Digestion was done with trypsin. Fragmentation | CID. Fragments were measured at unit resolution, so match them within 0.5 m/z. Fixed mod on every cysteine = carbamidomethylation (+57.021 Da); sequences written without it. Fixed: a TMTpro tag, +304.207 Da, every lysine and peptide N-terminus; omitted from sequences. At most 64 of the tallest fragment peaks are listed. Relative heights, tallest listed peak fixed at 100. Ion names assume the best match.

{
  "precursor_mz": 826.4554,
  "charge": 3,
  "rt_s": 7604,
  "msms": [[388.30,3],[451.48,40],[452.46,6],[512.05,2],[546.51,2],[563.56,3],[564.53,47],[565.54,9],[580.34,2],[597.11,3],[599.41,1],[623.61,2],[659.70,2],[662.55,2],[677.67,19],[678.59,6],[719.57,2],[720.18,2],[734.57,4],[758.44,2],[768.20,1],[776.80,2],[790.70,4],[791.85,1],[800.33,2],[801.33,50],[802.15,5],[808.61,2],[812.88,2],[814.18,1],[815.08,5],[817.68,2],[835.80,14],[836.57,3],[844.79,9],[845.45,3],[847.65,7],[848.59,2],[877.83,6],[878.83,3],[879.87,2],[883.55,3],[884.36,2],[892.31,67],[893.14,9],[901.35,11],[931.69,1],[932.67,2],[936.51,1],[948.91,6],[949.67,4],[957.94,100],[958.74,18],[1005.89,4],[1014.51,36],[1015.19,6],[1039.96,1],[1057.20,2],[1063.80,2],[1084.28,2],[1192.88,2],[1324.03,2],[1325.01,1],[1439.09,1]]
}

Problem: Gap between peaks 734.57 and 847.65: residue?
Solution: The interval measures 113.08 and matches leucine or isoleucine (L/I), residue mass 113.08.

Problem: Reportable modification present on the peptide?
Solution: No, there is none to report.

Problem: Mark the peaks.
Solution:
y1 451.48
y1 iso1 452.46
y2-H2O 546.51
y2 564.53
y2 iso1 565.54
b8++ 597.11
y3-H2O 659.70
b9++ 662.55
y3 677.67
y3 iso1 678.59
b10++ 719.57
b4 734.57
y4 790.70
y4 iso1 791.85
b11++ 801.33
b12-H2O++ 835.80
b12++ 844.79
b5 847.65
b5 iso1 848.59
y5 877.83
y5 iso1 878.83
b13-H2O++ 892.31
b13++ 901.35
b14++ 957.94
b15++ 1014.51
b8 1192.88

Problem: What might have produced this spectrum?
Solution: QDSVITDEMNYSLILK
Confidence in the match: 99%